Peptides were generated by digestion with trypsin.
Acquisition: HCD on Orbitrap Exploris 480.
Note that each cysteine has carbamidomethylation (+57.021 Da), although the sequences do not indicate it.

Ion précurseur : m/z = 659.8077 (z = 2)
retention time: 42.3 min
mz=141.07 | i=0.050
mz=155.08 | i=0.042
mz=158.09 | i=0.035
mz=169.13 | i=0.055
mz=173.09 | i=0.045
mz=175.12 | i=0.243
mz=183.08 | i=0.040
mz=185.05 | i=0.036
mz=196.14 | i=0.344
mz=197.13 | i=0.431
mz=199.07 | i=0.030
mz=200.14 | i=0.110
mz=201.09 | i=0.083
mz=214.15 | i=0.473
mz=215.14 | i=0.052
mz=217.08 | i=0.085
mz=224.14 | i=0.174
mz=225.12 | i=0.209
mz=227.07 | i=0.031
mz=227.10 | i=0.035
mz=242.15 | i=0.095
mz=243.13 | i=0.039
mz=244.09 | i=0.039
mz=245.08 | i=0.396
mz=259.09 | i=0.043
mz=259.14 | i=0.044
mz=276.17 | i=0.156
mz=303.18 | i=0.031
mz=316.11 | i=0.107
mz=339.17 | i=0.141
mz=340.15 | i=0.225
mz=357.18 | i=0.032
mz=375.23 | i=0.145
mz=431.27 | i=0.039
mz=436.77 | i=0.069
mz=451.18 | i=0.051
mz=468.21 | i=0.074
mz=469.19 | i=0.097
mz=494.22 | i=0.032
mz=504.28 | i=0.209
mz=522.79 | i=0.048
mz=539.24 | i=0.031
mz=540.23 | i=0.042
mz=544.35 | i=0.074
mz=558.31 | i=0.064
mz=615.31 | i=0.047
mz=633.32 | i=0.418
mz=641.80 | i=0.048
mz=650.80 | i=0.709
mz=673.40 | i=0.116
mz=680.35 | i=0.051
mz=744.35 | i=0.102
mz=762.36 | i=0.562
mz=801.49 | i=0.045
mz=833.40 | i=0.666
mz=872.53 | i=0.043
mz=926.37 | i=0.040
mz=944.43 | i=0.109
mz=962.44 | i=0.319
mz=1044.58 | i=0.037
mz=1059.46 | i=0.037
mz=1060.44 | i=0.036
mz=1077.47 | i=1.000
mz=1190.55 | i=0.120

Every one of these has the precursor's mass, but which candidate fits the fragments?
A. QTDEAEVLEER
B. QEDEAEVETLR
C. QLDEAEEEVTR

Best fit: C

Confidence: secure, 99%
Peak annotations:
- y9, 1077.47
- prec-H2O²⁺, 650.80
- y7, 833.40
- y6, 762.36
- a2, 214.15
- y5, 633.32
- int(DE), 245.08
- y8, 962.44
- y1, 175.12
- b3-NH3, 340.15
- y4, 504.28
- b2-NH3, 225.12
- b2-H2O, 224.14
- y2, 276.17
- y3, 375.23
- b3-H2O, 339.17
- y10, 1190.55
- y8-H2O, 944.43
- int(DEA), 316.11
- y6-H2O, 744.35
- b4-NH3, 469.19
- b2, 242.15
- int(DE-CO), 217.08
- int(EA), 201.09
- b4-H2O, 468.21
- y5-H2O, 615.31
- int(EA-CO), 173.09
- y2-NH3, 259.14
- int(EE), 259.09
- b5-NH3, 540.23
- b8-H2O, 926.37
- int(EA-H2O), 183.08
- y9-H2O, 1059.46
- y9-NH3, 1060.44
- y1-NH3, 158.09
- b3, 357.18
- int(DE-H2O), 227.07